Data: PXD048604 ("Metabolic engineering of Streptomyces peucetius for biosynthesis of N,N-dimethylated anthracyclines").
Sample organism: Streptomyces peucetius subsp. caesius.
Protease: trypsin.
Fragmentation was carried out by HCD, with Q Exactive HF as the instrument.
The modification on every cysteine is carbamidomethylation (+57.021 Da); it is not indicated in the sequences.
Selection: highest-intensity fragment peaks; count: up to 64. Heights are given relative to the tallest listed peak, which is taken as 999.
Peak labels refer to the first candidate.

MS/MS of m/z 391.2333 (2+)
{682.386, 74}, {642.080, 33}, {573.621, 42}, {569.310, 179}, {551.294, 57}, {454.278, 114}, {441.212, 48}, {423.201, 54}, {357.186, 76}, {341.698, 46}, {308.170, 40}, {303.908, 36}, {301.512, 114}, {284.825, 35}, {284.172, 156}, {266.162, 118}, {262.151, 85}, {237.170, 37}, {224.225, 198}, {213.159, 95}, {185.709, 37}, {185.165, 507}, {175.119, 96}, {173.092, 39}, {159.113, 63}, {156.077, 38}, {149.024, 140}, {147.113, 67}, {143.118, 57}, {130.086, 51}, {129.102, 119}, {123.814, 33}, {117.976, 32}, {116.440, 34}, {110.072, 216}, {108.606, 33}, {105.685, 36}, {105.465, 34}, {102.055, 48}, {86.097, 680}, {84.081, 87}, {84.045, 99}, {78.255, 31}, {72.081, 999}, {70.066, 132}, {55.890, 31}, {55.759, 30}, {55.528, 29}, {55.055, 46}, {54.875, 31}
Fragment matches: y1 +K at 147.113, y2 +H at 284.172, y4 +GL at 454.278, y5 +D at 569.310, y6 +L at 682.386, y6^2 at 341.698, b2 +VL at 213.159, y1-H2O at 129.102, y1-NH3 at 130.086, y2-H2O at 266.162, y5-H2O at 551.294, a2 at 185.165, int GLH at 308.170, int DGLH at 423.201, immonium V at 72.081, immonium K-NH3 at 84.081, immonium L/I at 86.097, immonium H at 110.072
Putative peptide: VLDGLHK
Certainty: secure
Chemical formula: C35H60N10O10
Mass error: +3.4 ppm
Intensity explained: 66%
Cleavages seen: 5 of 6
Observed mass: 780.452 Da
Order not shown by the fragments: G4-L5